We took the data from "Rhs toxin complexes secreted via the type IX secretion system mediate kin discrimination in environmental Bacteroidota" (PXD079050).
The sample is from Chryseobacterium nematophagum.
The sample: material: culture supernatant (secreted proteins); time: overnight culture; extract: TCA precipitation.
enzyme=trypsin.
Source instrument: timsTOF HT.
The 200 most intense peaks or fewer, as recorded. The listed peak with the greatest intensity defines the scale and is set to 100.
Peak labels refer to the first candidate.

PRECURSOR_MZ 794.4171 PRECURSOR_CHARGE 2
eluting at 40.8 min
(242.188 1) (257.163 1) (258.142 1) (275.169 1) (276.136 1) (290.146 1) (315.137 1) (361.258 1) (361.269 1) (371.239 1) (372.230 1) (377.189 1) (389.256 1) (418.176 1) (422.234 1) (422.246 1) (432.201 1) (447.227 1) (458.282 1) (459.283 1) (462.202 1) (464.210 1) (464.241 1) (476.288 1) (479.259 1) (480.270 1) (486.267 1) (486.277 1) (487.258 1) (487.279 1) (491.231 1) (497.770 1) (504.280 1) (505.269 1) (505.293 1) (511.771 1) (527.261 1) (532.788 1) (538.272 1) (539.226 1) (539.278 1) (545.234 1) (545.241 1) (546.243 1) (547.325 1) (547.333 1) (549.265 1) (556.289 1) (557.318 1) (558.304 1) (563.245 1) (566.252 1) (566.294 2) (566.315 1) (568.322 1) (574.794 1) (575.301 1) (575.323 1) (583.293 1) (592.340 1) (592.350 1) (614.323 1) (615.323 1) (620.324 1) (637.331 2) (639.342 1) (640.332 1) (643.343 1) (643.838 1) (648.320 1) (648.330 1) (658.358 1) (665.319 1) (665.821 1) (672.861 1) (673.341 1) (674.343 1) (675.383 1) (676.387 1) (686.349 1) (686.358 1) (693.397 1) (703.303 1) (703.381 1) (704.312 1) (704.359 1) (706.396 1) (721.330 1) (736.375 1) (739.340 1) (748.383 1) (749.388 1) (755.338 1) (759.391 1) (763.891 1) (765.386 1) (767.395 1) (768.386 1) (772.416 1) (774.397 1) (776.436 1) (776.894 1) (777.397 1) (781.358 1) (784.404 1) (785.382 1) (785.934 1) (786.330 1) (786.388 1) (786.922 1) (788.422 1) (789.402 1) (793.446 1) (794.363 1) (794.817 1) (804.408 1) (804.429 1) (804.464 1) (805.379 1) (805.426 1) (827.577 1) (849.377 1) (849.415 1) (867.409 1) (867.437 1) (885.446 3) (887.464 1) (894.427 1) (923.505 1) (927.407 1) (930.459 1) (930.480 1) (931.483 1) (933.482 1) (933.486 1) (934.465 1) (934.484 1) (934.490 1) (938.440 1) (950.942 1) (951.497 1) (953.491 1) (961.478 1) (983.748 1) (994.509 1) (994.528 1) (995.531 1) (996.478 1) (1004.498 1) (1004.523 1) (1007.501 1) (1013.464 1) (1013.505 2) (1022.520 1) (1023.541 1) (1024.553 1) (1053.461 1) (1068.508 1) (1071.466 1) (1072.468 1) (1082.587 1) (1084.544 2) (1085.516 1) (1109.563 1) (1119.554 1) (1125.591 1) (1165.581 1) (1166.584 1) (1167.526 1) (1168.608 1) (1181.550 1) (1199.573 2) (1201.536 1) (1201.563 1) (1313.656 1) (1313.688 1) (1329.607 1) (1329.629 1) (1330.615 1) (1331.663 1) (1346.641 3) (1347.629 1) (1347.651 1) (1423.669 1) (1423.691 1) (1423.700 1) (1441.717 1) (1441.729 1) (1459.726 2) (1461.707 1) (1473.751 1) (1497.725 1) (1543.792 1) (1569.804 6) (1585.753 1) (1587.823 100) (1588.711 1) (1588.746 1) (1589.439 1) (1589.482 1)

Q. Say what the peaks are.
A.
275.169	y2
479.259	y4
566.294	y5
637.331	y6
784.404	y7
885.446	y8
1013.505	y9
1084.544	y10
1199.573	y11
1346.641	y12
1459.726	y13
242.188	b2
389.256	b3
504.280	b4
575.323	b5
703.381	b6
804.429	b7
951.497	b8
511.771	b9++
1109.563	b10
1166.584	b11
1313.656	b12
1441.717	b13
257.163	y2-H2O
258.142	y2-NH3
549.265	y5-NH3
867.437	y8-H2O
996.478	y9-NH3
1181.550	y11-H2O
1329.607	y12-NH3
372.230	b3-NH3
486.277	b4-H2O
487.258	b4-NH3
686.349	b6-NH3
933.486	b8-H2O
934.465	b8-NH3
1004.523	b9-H2O
574.794	b11-H2O++
648.330	b12-H2O++
1423.700	b13-H2O
361.258	a3
476.288	a4
547.325	a5
675.383	a6
776.436	a7
923.505	a8
1587.823	parent
575.301	b11-H2O++ iso1
676.387	a6 iso1
805.426	b7 iso1
934.484	b8-H2O iso1
934.490	b8-H2O iso1
1330.615	y12-NH3 iso1
1347.651	y12 iso1

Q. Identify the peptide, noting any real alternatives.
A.
* KLFDAQTFASGFQK [almost certain]